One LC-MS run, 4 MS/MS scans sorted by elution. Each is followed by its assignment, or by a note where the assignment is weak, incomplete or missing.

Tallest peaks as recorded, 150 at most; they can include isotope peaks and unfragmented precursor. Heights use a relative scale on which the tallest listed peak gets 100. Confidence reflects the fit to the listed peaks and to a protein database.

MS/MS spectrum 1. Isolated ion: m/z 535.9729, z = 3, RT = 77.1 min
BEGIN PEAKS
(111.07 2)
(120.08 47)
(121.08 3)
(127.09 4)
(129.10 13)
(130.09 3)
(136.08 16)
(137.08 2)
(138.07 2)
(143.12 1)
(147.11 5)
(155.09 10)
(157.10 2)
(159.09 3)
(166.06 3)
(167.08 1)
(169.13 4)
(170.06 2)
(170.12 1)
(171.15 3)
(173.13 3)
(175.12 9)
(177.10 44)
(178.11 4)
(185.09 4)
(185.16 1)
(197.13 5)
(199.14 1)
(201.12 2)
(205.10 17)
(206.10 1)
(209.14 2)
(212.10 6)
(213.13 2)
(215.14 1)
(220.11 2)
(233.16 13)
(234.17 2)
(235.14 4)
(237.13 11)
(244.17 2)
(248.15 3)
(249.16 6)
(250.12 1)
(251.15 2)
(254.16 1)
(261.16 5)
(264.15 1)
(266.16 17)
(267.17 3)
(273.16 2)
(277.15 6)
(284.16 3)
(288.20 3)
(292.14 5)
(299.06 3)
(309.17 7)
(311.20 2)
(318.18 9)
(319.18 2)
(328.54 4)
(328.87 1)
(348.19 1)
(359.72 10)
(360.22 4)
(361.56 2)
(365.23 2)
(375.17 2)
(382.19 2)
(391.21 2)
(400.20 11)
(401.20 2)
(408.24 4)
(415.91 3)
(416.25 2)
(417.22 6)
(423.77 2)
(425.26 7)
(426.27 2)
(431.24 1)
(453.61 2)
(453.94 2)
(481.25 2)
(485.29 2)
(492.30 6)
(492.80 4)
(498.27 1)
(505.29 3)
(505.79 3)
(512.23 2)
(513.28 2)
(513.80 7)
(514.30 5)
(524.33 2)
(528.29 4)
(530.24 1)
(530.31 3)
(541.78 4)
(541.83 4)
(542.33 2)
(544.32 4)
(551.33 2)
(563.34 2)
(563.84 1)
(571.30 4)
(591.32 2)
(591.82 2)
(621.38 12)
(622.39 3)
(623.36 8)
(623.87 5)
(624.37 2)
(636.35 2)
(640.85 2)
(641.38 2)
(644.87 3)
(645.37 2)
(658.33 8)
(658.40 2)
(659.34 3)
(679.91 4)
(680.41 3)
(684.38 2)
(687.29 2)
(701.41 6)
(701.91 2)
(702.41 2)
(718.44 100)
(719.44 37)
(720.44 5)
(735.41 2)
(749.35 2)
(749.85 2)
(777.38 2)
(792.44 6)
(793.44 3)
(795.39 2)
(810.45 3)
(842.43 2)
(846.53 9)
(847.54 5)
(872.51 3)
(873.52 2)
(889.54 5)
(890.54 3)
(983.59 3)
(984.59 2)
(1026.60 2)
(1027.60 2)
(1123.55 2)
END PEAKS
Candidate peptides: {"GFIYVHK[Carbamyl]PPVHIR": 0.80, "other": 0.20}
Ion assignments: 120.08 imm F, 121.08 imm F 13C, 136.08 imm Y, 137.08 imm Y 13C, 169.13 internal PV-CO, 175.12 y1, 177.10 a2, 178.11 a2 13C, 197.13 internal PV, 205.10 b2, 206.10 b2 13C, 209.14 internal VH-CO, 213.13 y3^2, 233.16 internal FI-CO, 234.17 internal FI-CO 13C, 237.13 internal VH, 249.16 internal IY-CO, 251.15 internal HI, 261.16 internal FI, 277.15 internal IY, 288.20 y2, 309.17 internal HK[Carbamyl], 311.20 y5^2, 318.18 b3, 319.18 b3 13C, 359.72 y6^2, 360.22 y6^2 13C, 400.20 internal YVH, 401.20 internal YVH 13C, 408.24 y3-NH3, 425.26 y3, 426.27 y3 13C, 431.24 internal PPVH, 481.25 b4, 505.29 y8-NH3^2, 505.79 y8-NH3^2 13C, 513.28 internal IYVH, 513.80 y8^2, 514.30 y8^2 13C, 524.33 y4, 563.34 y9^2, 563.84 y9^2 13C, 571.30 internal YVHK[Carbamyl], 621.38 y5, 622.39 y5 13C, 636.35 y10-NH3^2, 644.87 y10^2, 645.37 y10^2 13C, 701.41 y11^2, 701.91 y11^2 13C, 702.41 y11^2 13C2, 718.44 y6, 719.44 y6 13C, 720.44 y6 13C2, 872.51 y7-NH3, 873.52 y7-NH3 13C, 889.54 y7, 890.54 y7 13C, 1026.60 y8, 1027.60 y8 13C

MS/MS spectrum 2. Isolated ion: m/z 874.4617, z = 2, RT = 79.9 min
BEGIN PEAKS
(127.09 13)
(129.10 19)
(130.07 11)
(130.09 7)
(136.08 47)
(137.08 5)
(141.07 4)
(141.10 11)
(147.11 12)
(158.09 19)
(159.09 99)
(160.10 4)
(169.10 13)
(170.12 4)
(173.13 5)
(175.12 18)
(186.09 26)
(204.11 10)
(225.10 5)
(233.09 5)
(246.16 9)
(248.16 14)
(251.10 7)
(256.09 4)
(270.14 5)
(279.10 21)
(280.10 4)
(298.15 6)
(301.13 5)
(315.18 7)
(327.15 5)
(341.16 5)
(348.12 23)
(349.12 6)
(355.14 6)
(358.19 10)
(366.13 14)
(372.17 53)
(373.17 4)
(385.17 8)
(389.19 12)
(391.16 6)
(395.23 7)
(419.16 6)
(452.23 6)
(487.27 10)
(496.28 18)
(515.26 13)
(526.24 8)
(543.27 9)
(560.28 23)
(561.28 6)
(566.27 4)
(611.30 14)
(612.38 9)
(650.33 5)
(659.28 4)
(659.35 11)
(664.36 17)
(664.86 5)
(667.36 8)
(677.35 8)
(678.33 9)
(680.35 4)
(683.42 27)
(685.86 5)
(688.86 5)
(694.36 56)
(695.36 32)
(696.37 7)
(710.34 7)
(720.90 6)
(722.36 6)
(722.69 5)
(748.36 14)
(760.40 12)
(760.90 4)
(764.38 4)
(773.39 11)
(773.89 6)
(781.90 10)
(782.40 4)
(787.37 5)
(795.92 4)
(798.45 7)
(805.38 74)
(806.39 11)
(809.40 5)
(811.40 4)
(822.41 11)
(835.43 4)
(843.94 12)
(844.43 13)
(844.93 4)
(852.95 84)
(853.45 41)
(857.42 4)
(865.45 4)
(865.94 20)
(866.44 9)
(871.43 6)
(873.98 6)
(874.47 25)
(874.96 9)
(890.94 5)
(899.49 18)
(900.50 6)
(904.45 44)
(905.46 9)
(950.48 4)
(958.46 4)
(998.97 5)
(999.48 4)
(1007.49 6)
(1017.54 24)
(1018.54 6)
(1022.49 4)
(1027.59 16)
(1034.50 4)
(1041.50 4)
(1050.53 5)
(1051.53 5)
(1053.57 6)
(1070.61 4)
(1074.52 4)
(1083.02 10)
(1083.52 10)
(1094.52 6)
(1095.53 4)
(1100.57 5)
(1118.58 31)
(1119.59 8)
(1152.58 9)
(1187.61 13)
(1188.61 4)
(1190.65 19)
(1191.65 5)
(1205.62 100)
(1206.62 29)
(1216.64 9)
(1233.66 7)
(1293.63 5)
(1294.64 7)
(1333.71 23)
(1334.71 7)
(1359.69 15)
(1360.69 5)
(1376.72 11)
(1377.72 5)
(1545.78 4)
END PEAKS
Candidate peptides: {"YTLHYK[Carbamyl]TDAPLNIR": 0.60, "[Carbamyl]-YTLHYKTDAPLNIR": 0.10, "other": 0.30}
Ion assignments for the first candidate: 136.08 imm Y, 137.08 imm Y 13C, 158.09 y1-NH3, 175.12 y1, 487.27 a4, 515.26 b4, 612.38 y5, 650.33 a5, 677.35 y11-NH3^2, 678.33 b5, 683.42 y6, 685.86 y11^2, 722.36 b12-NH3^2, 798.45 y7, 865.45 precursor-H2O^2, 865.94 precursor-NH3^2, 866.44 precursor-NH3^2 13C, 874.47 precursor^2, 899.49 y8, 900.50 y8 13C, 950.48 b7, 1053.57 y9-NH3, 1216.64 y10-NH3, 1233.66 y10

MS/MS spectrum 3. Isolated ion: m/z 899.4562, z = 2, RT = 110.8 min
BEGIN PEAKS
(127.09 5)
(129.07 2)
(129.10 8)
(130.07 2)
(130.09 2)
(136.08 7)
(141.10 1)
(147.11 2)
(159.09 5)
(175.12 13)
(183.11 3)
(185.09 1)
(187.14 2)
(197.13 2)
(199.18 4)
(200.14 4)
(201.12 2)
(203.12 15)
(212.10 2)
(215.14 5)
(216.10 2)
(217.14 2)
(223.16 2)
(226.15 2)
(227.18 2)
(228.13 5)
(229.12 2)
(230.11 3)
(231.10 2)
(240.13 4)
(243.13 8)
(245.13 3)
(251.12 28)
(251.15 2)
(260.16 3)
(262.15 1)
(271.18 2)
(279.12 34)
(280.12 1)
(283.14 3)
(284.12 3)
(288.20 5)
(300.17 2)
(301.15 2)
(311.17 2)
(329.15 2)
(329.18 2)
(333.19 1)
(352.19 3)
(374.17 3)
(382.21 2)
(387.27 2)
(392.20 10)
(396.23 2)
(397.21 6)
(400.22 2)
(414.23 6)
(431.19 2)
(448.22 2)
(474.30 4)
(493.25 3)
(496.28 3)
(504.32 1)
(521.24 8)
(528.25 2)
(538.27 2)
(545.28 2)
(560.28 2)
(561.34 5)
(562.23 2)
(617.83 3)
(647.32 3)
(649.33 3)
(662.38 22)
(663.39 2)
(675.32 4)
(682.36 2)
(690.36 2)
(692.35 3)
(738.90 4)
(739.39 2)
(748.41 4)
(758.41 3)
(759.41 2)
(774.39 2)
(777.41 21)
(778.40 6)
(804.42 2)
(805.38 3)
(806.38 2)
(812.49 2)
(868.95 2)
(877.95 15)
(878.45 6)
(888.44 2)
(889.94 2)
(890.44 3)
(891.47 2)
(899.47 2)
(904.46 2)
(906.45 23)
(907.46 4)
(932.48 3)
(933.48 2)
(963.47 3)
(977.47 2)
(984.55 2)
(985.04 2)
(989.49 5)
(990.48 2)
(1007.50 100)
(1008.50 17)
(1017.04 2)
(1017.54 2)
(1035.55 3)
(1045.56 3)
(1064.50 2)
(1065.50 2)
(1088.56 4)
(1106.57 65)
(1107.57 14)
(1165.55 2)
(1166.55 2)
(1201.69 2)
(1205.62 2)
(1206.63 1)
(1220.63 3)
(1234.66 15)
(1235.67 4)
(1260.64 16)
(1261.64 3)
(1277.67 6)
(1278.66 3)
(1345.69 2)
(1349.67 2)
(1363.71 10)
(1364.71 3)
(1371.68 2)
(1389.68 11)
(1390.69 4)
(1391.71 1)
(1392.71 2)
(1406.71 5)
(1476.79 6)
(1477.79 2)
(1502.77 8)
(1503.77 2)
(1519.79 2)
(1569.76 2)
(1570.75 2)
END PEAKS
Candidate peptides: {"FMLEK[Carbamyl]VTEDTSSVLR": 0.90}
Monoisotopic mass: 1796.8979 Da
Backbone bonds with an ion: 13 of 14
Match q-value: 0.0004
Order taken from the database: F1-M2
Ion assignments: 175.12 y1, 183.11 internal VT-H2O, 201.12 internal VT, 215.14 internal LE-CO, 217.14 internal ML-CO, 231.10 internal TE, 243.13 internal LE, 245.13 internal ML, 251.12 a2, 271.18 y2-NH3, 279.12 b2, 280.12 b2 13C, 283.14 internal EK[Carbamyl]-H2O, 288.20 y2, 301.15 internal EK[Carbamyl], 374.17 internal MLE, 382.21 internal EK[Carbamyl]V-H2O, 387.27 y3, 392.20 b3, 396.23 internal LEK[Carbamyl]-H2O, 400.22 internal EK[Carbamyl]V, 414.23 internal LEK[Carbamyl], 474.30 y4, 493.25 a4, 521.24 b4, 545.28 y10-NH3^2, 561.34 y5, 662.38 y6, 663.39 y6 13C, 675.32 b5-NH3, 692.35 b5, 759.41 y7-H2O, 774.39 b6-NH3, 777.41 y7, 888.44 y8-H2O, 890.44 precursor-H2O^2, 906.45 y8, 907.46 y8 13C, 989.49 y9-H2O, 990.48 y9-NH3, 1007.50 y9, 1008.50 y9 13C, 1088.56 y10-H2O, 1106.57 y10, 1107.57 y10 13C, 1260.64 y11-NH3, 1261.64 y11-NH3 13C, 1277.67 y11, 1389.68 y12-NH3, 1390.69 y12-NH3 13C, 1406.71 y12, 1502.77 y13-NH3, 1503.77 y13-NH3 13C, 1519.79 y13

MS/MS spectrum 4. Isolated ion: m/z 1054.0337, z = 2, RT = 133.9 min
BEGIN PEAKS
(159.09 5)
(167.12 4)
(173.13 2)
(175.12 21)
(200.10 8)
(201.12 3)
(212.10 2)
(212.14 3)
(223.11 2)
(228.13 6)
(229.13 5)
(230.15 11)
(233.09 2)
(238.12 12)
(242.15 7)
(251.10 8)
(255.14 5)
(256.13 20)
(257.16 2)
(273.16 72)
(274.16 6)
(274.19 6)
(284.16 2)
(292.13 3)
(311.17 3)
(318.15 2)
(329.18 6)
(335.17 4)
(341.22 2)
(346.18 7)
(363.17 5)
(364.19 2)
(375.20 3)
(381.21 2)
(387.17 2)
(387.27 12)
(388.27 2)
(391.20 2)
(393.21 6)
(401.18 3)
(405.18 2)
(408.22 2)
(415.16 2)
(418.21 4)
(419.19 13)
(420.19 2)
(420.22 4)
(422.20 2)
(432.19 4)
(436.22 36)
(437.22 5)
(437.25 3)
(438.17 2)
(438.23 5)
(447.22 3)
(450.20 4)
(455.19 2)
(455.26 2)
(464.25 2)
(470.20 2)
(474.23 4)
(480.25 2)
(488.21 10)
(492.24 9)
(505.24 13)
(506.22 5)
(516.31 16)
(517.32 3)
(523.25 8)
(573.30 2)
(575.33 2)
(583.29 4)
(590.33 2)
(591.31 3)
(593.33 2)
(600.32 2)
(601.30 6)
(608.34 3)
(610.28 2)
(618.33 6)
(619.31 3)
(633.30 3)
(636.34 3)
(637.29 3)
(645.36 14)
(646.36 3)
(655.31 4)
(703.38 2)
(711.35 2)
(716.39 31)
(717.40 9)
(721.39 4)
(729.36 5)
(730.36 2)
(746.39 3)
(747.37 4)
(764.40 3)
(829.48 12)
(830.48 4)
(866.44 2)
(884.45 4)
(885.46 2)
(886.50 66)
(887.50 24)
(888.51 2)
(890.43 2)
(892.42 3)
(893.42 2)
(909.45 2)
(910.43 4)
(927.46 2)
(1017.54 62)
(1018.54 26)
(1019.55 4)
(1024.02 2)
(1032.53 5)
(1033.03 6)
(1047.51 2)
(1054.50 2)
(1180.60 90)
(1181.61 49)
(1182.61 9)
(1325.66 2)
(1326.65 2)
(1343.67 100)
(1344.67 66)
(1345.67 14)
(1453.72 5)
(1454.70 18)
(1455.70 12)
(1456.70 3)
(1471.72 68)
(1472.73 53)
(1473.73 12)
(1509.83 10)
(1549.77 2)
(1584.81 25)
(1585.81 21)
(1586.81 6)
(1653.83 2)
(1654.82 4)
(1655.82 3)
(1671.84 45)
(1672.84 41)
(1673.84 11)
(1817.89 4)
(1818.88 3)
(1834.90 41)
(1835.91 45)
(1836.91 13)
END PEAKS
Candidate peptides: {"TK[Carbamyl]YSLQYYMGLAEELVR": 0.90}
Monoisotopic mass: 2106.0456 Da
Backbone bonds with an ion: 15 of 16
Order taken from the database: T1-K2
Ion assignments: 173.13 internal SL-CO, 175.12 y1, 201.12 internal SL, 223.11 internal YS-CO, 233.09 internal YS-H2O, 242.15 internal LQ, 251.10 internal YS, 255.14 b2-H2O, 256.13 b2-NH3, 257.16 y2-NH3, 273.16 b2, 274.16 b2 13C, 274.19 y2, 292.13 internal QY, 311.17 internal SLQ-H2O, 329.18 internal SLQ, 335.17 internal K[Carbamyl]Y, 346.18 internal YSL-H2O, 364.19 internal YSL, 387.27 y3, 388.27 y3 13C, 408.22 a3, 418.21 b3-H2O, 419.19 b3-NH3, 420.19 b3-NH3 13C, 422.20 internal K[Carbamyl]YS, 436.22 b3, 437.22 b3 13C, 455.19 internal QYY, 492.24 internal YSLQ, 505.24 b4-H2O, 506.22 b4-NH3, 516.31 y4, 517.32 y4 13C, 523.25 b4, 608.34 a5, 618.33 b5-H2O, 619.31 b5-NH3, 636.34 b5, 645.36 y5, 646.36 y5 13C, 716.39 y6, 717.40 y6 13C, 746.39 b6-H2O, 747.37 b6-NH3, 764.40 b6, 829.48 y7, 830.48 y7 13C, 886.50 y8, 887.50 y8 13C, 888.51 y8 13C2, 909.45 b7-H2O, 910.43 b7-NH3, 927.46 b7, 1017.54 y9, 1018.54 y9 13C, 1019.55 y9 13C2, 1180.60 y10, 1181.61 y10 13C, 1182.61 y10 13C2, 1325.66 y11-H2O, 1326.65 y11-H2O 13C, 1343.67 y11, 1344.67 y11 13C, 1345.67 y11 13C2, 1453.72 y12-H2O, 1454.70 y12-NH3, 1455.70 y12-NH3 13C, 1456.70 y12-NH3 13C2, 1471.72 y12, 1472.73 y12 13C, 1473.73 y12 13C2, 1584.81 y13, 1585.81 y13 13C, 1586.81 y13 13C2, 1653.83 y14-H2O, 1654.82 y14-NH3, 1655.82 y14-NH3 13C, 1671.84 y14, 1672.84 y14 13C, 1673.84 y14 13C2, 1817.89 y15-NH3, 1818.88 y15-NH3 13C, 1834.90 y15, 1835.91 y15 13C, 1836.91 y15 13C2

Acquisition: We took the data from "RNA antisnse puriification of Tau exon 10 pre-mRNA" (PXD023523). The origin of the sample is Homo sapiens. Digestion protease: trypsin. Setup: Q Exactive HF, HCD.